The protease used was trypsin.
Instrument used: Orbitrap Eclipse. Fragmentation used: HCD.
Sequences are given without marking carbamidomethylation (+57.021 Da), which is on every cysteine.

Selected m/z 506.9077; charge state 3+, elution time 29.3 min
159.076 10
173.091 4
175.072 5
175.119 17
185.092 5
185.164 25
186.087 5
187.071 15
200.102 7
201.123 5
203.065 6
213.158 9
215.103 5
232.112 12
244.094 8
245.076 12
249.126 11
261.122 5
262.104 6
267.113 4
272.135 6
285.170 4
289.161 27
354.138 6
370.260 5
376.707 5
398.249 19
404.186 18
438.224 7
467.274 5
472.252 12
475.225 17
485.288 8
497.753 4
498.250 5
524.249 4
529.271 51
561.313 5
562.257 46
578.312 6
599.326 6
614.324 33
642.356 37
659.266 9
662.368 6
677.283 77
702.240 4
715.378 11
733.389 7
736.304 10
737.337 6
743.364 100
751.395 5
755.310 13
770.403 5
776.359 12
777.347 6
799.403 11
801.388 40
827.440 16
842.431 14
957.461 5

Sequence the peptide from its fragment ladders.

The precursor is at m/z 506.9077, its charge is 3+, and its neutral mass is 1517.701 Da.

From the C-terminus, the y series, with water plus one proton (19.018) as its origin:
y1 175.119: +156.101 = R
y2 289.161: +114.042 = N
y3 404.186: +115.025 = D
y4 475.225: +71.039 = A
y5 562.257: +87.032 = S
y6 677.283: +115.026 = D
y7 776.359: +99.076 = V
Between the last y ion and the whole peptide (MH+): 742.35 = a gap that this step does not resolve

b series | from N-terminus | start H+ (1.007):
b2 285.170: +284.163 = a gap that fits Q + R (order open)
b3 398.249: +113.079 = L/I
b4 485.288: +87.039 = S
b5 614.324: +129.036 = E
b6 743.364: +129.040 = E
b7 842.431: +99.067 = V
b8 957.461: +115.030 = D

What the steps support is [gap 284.163]LSEEVDSADNR; they leave the rest open. Read L as L or I.

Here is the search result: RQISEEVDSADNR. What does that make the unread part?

The gap of 284.163 is RQ, calculated 284.160.
Whole peptide: calculated 1517.707 Da, measured 1517.701.

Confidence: 0.99
Fragment annotation: 743.364 -> b6, 677.283 -> y6, 562.257 -> y5, 614.324 -> b5, 289.161 -> y2, 398.249 -> b3, 404.186 -> y3, 175.119 -> y1, 475.225 -> y4, 187.071 -> int(AD), 842.431 -> b7, 776.359 -> y7, 159.076 -> int(SA), 659.266 -> y6-H2O, 485.288 -> b4, 272.135 -> y2-NH3, 203.065 -> int(DS), 370.260 -> a3, 467.274 -> b4-H2O, 215.103 -> int(VD), 201.123 -> int(IS), 957.461 -> b8, 175.072 -> int(DS-CO), 285.170 -> b2